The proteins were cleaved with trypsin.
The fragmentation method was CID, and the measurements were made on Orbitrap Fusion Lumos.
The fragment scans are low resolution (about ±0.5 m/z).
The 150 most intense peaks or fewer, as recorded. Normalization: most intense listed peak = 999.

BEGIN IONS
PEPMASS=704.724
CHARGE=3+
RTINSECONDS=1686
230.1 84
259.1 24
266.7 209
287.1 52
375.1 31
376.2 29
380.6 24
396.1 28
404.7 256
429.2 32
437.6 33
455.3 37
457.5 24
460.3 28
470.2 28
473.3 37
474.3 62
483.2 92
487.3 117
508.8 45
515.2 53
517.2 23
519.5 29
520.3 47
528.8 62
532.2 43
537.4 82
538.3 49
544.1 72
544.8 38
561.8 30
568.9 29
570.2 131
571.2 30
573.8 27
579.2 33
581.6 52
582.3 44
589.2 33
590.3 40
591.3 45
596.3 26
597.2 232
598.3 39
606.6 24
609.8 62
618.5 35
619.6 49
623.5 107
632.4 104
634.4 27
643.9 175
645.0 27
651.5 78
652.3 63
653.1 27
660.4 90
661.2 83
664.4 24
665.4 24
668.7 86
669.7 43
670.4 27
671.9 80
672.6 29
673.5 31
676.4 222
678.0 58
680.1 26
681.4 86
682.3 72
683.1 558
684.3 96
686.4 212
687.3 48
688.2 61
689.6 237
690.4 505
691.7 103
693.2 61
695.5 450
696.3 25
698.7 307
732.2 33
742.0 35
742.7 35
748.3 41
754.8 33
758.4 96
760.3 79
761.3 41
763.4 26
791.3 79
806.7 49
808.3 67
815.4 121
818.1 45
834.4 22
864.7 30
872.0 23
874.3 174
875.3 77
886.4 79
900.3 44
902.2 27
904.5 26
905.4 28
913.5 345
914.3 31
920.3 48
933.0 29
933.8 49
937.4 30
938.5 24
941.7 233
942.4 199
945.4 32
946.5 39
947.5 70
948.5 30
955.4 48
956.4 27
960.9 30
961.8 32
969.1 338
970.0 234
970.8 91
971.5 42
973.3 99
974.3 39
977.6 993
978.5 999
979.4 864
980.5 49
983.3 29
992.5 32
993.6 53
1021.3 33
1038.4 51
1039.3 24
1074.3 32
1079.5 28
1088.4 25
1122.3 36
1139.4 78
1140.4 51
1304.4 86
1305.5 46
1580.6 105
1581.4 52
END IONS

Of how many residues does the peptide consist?
The peptide has 14 residues.

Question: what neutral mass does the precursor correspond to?
Taking the proton mass 1.00728 off the m/z and then multiplying by 3 gives 2111.150 Da.

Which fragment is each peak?
532.2 is y2; 266.7 is y2^2+; 808.3 is y4; 404.7 is y4^2+; 937.4 is y5; 1038.4 is y6; 570.2 is y7^2+; 758.4 is y10^2+; 815.4 is y11^2+; 913.5 is y13^2+; 287.1 is b1; 483.2 is b3; 597.2 is b4; 760.3 is b5; 874.3 is b6; 973.3 is b7; 487.3 is b7^2+; 1304.4 is b10; 1580.6 is b12; 969.1 is b13^2+; 643.9 is b10-H2O^2+; 698.7 is p-H2O^3+; 598.3 is b4 isotope; 761.3 is b5 isotope; 875.3 is b6 isotope; 974.3 is b7 isotope; 1039.3 is y6 isotope; 1305.5 is b10 isotope; 1581.4 is b12 isotope

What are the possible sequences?
#1 [TMT6plex]-GPVNYNVTTEFEK[TMT6plex]R, 99%